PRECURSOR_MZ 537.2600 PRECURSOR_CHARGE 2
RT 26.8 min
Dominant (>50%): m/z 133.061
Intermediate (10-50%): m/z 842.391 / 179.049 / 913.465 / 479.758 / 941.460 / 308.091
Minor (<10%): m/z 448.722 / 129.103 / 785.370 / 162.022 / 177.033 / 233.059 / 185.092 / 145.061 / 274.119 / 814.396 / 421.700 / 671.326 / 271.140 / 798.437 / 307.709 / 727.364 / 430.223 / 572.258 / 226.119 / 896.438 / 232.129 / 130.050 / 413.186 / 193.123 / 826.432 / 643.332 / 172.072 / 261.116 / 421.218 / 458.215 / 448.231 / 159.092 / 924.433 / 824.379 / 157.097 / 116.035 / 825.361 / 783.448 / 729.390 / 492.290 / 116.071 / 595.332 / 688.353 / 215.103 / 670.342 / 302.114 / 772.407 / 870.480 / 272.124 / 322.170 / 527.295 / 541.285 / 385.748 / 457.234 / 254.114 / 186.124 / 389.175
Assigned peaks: [(133.061, "y(1) +N"), (232.129, "y(2) +V"), (772.407, "y(7)"), (302.114, "b(2) +DW"), (458.215, "b(3) +R"), (572.258, "b(4) +N"), (671.326, "b(5) +V"), (785.370, "b(6) +N"), (842.391, "b(7) +G"), (421.700, "b(7)²⁺"), (941.460, "b(8) +V"), (116.035, "y(1)-NH3"), (215.103, "y(2)-NH3"), (271.140, "y(3)-H2O"), (272.124, "y(3)-NH3"), (824.379, "b(7)-H2O"), (825.361, "b(7)-NH3"), (413.186, "b(7)-NH3²⁺"), (924.433, "b(8)-NH3"), (274.119, "a(2)"), (430.223, "a(3)"), (643.332, "a(5)"), (814.396, "a(7)"), (913.465, "a(8)"), (129.103, "internal GV-CO"), (157.097, "internal GV"), (172.072, "internal NG"), (457.234, "internal WRN"), (159.092, "imm W")]
Putative IDs:
1. DWRNVNGVN (confidence 0.99)
Modifications: none
Calculated mass: 1072.5050 Da
Intensity explained: 60%
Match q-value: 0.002
Protein: Cathepsin Z (Ctsz, Q9WUU7)
Species: Mus musculus
Precursor neutral mass: 1072.505 Da

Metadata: The sample derives from Mus musculus. Experimental condition: material: liver; strain: C57BL/KS; genotype: Lepr db/+; health: lean control; time: age 15 weeks. There was no protease digestion in this experiment. MS2 fragmentation method: HCD.